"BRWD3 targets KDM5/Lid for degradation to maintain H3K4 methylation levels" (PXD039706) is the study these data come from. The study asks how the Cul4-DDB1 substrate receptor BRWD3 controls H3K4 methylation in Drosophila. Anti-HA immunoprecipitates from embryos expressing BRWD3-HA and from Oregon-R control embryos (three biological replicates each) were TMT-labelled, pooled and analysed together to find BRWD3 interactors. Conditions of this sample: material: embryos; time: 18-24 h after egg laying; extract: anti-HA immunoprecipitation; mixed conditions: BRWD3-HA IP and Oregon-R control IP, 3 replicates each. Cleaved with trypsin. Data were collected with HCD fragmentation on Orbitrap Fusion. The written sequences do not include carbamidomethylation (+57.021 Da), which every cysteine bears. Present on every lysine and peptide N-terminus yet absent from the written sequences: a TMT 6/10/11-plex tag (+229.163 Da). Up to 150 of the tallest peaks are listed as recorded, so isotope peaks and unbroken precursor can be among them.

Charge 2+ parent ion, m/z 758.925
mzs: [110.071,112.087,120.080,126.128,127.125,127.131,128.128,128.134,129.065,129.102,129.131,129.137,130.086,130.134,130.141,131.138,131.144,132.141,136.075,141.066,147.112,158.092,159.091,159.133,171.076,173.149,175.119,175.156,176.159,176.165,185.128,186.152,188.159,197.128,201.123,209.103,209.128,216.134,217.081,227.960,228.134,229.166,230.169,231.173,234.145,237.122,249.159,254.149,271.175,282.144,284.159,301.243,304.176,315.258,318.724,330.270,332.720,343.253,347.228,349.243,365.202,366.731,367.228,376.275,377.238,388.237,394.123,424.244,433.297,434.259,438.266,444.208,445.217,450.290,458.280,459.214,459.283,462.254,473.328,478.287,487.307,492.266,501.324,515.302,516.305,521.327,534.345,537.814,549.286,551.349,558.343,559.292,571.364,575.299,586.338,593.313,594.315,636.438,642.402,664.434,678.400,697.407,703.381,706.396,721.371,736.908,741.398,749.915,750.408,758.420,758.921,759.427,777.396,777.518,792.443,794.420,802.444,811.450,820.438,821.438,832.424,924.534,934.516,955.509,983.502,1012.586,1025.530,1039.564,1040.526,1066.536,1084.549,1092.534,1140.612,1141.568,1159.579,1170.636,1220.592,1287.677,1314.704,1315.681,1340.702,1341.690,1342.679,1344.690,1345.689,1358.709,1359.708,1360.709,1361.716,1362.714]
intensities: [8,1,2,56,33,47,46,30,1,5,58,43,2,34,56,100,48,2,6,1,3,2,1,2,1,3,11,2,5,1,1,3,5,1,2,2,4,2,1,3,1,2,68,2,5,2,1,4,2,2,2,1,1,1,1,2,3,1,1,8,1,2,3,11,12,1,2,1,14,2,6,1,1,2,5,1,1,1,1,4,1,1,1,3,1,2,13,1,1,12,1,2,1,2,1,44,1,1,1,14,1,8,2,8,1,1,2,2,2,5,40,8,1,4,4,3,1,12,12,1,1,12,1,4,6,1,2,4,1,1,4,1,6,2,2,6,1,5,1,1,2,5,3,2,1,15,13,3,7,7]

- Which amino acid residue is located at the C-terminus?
  K, lysine.

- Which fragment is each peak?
  m/z 131.138: reporter ion
m/z 230.169: intact tag
m/z 129.131: reporter ion
m/z 126.128: reporter ion
m/z 130.141: reporter ion
m/z 131.144: reporter ion
m/z 127.131: reporter ion
m/z 128.128: reporter ion
m/z 593.313: b3
m/z 129.137: reporter ion
m/z 758.921: precursor++
m/z 130.134: reporter ion
m/z 127.125: reporter ion
m/z 128.134: reporter ion
m/z 433.297: y2
m/z 534.345: y3
m/z 924.534: y6
m/z 811.450: y5
m/z 820.438: b5
m/z 377.238: b1
m/z 376.275: y1
m/z 697.407: y4
m/z 759.427: precursor++ isotope
m/z 706.396: b4
m/z 349.243: a1
m/z 1140.612: y8
m/z 136.075: immonium Y
m/z 983.502: b6
m/z 478.287: b2
m/z 955.509: a6
m/z 792.443: a5
m/z 1084.549: b7
m/z 1039.564: y7
m/z 794.420: y5-NH3
m/z 749.915: precursor-H2O++
m/z 132.141: reporter ion isotope
m/z 120.080: immonium F
m/z 450.290: a2
m/z 1141.568: b8
m/z 231.173: intact tag isotope
m/z 575.299: b3-H2O
m/z 678.400: a4
m/z 821.438: b5 isotope
m/z 594.315: b3 isotope
m/z 1066.536: b7-H2O
m/z 444.208: internal TDIN

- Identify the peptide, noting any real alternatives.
  FTDINYTGK (confident, 99%)

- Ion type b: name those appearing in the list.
  b1, b2, b3, b4, b5, b6, b7 and b8.

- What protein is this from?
  NADH-ubiquinone oxidoreductase 75 kDa subunit, mitochondrial (ND-75, Q94511), residues 163 to 171 (not unique: other genes encoding it, 1).

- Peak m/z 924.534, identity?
  That peak, m/z 924.534, is y6: the last 6 residues (INYTGK), charge 1+.